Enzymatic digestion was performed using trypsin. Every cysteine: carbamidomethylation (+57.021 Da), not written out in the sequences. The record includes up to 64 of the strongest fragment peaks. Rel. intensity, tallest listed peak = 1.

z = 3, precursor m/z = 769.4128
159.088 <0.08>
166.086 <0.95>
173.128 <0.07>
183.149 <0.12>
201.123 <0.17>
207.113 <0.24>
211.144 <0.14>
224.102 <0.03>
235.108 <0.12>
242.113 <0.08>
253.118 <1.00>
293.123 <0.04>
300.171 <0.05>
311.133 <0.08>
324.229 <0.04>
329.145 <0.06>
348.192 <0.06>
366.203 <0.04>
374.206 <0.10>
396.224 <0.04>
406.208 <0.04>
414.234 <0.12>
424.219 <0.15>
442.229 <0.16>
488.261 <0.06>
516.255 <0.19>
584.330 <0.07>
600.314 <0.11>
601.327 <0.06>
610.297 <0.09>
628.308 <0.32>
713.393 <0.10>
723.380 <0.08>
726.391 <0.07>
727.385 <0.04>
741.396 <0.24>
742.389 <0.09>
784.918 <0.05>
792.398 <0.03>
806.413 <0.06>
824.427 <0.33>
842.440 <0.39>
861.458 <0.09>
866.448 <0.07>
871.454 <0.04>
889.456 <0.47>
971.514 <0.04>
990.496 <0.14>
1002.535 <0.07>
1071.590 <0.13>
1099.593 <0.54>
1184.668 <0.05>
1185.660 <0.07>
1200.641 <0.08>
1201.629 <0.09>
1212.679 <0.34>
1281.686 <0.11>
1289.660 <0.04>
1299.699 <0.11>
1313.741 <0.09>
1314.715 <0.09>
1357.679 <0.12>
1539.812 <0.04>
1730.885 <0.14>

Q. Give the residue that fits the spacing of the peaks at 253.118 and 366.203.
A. Subtraction gives 113.085, which matches the residue mass of leucine or isoleucine (L/I) (113.084).

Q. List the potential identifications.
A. PGSSLWLTPPPSHPLYPILSF
Probability: 99%
Close rivals: none found

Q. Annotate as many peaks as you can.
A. 166.086 (y1), 173.128 (internal-SL-CO), 183.149 (internal-PL-CO), 201.123 (internal-SL), 211.144 (internal-PL), 224.102 (b3-H2O), 235.108 (y2-H2O), 242.113 (b3), 253.118 (y2), 300.171 (internal-LW), 311.133 (b4-H2O), 324.229 (internal-PIL), 329.145 (b4), 348.192 (y3-H2O), 366.203 (y3), 374.206 (internal-PLY), 414.234 (a5), 424.219 (b5-H2O), 442.229 (b5), 516.255 (internal-PPPSH), 600.314 (a6), 610.297 (b6-H2O), 628.308 (b6), 713.393 (a7), 723.380 (b7-H2O), 741.396 (b7), 824.427 (b8-H2O), 842.440 (b8), 1357.679 (b13), 1730.885 (b16)

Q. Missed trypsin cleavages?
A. No.

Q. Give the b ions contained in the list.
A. b3, b4, b5, b6, b7, b8, b13 and b16.

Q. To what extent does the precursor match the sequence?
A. Computed m/z 769.4122, giving +0.8 ppm error.